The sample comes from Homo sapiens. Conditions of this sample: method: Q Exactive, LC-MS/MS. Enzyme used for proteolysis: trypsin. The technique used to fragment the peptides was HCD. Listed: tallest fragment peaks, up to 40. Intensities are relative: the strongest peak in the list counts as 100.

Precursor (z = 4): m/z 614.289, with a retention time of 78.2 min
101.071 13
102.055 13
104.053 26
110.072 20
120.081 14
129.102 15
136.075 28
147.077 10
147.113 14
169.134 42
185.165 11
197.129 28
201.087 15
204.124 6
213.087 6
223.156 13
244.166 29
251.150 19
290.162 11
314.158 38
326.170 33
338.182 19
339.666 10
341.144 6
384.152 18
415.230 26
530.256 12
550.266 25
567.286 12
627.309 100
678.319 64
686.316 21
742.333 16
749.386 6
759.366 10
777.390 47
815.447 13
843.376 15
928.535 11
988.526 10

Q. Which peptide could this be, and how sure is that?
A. HISPDQVPVEYGGTMTDPDGNPK
Estimated probability: 99%

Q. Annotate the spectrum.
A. 147.11 -> y1+, 244.17 -> y2+, 415.23 -> y4+, 530.26 -> y5+, 627.31 -> y6+, 314.16 -> y6++, 742.33 -> y7+, 843.38 -> y8+, 251.15 -> b2+, 338.18 -> b3+, 550.27 -> b5+, 678.32 -> b6+, 339.67 -> b6++, 777.39 -> b7+, 129.10 -> y1-H2O+, 223.16 -> a2+, 169.13 -> int. VP-CO, 197.13 -> int. VP, 213.09 -> int. PD, 326.17 -> int. PVE, 341.14 -> int. PDQ, 384.15 -> int. PDGN, 101.07 -> immonium Q, 102.06 -> immonium E, 104.05 -> immonium M, 110.07 -> immonium H, 136.08 -> immonium Y

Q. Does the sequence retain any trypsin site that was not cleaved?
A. Count: 0.

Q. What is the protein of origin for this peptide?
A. SEC14-like protein 2 (SEC14L2, O76054), residues 231 to 253.